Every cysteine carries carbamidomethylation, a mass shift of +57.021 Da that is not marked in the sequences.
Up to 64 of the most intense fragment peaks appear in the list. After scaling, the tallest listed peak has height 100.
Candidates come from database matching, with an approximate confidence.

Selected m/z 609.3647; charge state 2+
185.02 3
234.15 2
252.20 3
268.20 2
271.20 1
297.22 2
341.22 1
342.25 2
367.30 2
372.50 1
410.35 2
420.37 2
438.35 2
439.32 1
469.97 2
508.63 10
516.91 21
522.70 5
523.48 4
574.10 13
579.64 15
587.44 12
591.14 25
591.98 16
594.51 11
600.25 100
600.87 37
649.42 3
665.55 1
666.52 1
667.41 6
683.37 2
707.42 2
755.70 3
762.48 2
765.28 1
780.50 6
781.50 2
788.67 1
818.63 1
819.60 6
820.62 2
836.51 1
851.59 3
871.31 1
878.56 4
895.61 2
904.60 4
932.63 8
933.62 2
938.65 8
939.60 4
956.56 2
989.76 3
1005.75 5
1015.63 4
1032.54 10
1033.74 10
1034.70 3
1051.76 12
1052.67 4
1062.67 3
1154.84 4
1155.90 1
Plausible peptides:
* R[+10.0083]LSALGPGGLTR[+10.0083]	99%
PTMs: a heavy SILAC label on R1 and a heavy SILAC label on R12
Chemical formula: C39[13C]12H92N10[15N]8O15
Monoisotopic mass: 1216.7155 Da
Error: -0.5 ppm
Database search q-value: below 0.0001
From protein: DNA-directed RNA polymerase subunit beta (rpoB, A6QEJ4)
Organism: Staphylococcus aureus
Ions assigned: parent-H2O^2+ 600.25 | y11 1051.76 | b11-H2O^2+ 508.63 | b11 1033.74 | y10 938.65 | b10 932.63 | y7 667.41 | b9 819.60 | y8 780.50 | a11 1005.75 | b11-H2O 1015.63 | y11 13C 1052.67 | y10 13C 939.60 | y7-H2O 649.42 | y9 851.59 | b10 13C 933.62 | a4 410.35 | y8 13C 781.50 | y10^2+ 469.97 | b9 13C 820.62 | b4-H2O 420.37 | b3 367.30

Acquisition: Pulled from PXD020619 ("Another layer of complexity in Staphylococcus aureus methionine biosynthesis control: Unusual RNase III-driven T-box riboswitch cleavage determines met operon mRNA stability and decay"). organism=Staphylococcus aureus subsp. aureus str. Newman. Experimental condition: strain: Newman; material: cells; medium: chemically defined medium without methionine; treatment: methionine addition after methionine deprivation; dose: 10 mM methionine. The protease used was trypsin. Low-resolution MS/MS; allow 0.5 m/z on fragment masses.